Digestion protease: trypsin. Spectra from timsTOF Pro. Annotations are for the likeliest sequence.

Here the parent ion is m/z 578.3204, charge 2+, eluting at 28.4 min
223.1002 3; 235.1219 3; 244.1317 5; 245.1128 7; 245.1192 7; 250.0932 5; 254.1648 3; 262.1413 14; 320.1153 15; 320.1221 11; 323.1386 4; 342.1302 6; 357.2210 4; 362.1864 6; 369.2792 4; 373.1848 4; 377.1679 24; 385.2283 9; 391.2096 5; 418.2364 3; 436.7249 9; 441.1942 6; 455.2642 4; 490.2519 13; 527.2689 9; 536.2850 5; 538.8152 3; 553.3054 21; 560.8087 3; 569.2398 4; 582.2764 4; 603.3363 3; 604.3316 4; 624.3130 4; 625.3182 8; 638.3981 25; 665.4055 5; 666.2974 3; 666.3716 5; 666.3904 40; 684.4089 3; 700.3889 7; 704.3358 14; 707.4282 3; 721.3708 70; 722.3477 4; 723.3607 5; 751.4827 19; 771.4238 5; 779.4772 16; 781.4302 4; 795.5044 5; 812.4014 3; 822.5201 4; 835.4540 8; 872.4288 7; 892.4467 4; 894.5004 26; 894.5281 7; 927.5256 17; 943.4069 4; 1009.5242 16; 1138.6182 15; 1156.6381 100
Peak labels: 666.3904 b6 | 894.5004 b8 | 638.3981 a6 | 377.1679 y3 | 553.3054 b5 | 751.4827 a7 | 927.5256 y8 | 779.4772 b7 | 1009.5242 b9 | 262.1413 y2 | 490.2519 y4 | 625.3182 internal PALIN(+0.98)D | 245.1128 y2-NH3 | 771.4238 y7 | 244.1317 y2-H2O | 536.2850 b5-NH3 | 357.2210 a3 | 455.2642 y8-H2O 2+ | 603.3363 y5
Sequence: LDRPALIN(+0.98)DK (0.99)
Mods: deamidation on N8; Elemental formula: C50H86N14O17; Precursor error: -2.8 ppm; Cleavages seen: 7 of 9; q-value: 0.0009; Residues the ladder does not order: L1-D2, P4-A5